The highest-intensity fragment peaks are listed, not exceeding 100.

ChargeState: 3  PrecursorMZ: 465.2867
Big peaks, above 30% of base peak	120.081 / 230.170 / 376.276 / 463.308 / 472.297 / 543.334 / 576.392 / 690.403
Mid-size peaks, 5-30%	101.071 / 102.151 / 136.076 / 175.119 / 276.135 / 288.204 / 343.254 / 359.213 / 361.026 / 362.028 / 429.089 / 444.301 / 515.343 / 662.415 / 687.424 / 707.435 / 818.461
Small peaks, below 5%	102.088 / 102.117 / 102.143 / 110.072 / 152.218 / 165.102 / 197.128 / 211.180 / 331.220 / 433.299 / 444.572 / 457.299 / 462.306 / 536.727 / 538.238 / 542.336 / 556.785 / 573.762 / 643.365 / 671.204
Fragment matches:
376.28 y1
463.31 y2
576.39 y3
359.21 b1
472.30 b2
543.33 b3
690.40 b4
818.46 b5
687.42 y4-NH3
331.22 a1
444.30 a2
515.34 a3
276.14 internal-FQ
101.07 imm Q
120.08 imm F
230.17 tag ion
Plausible peptides:
1) (tmt)-ELAFQISK(tmt), fairly high, 85%
2) (tmt)-ELAFQLSK(tmt), very low, 15%
The sequence fits with Ile and with Leu.
Chemical formula: C59[13C]8H110N12[15N]2O17
Theoretical neutral mass: 1392.8382 Da
Error: +0.0 ppm
Share of listed intensity explained: 78%
Bond coverage: 7 of 7
Observed mass: 1392.838 Da

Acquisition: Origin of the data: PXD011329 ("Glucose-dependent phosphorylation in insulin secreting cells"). Sampled organism(s): Rattus norvegicus. Experimental condition: strain: INS-1E; material: cell lysate; medium: Krebs-Ringer bicarbonate HEPES buffer; multiplexed conditions: high glucose 16.7 mM and low glucose 2.5 mM at 5, 30 and 60 min. Proteins were proteolysed with trypsin. Source instrument: LTQ Orbitrap Elite.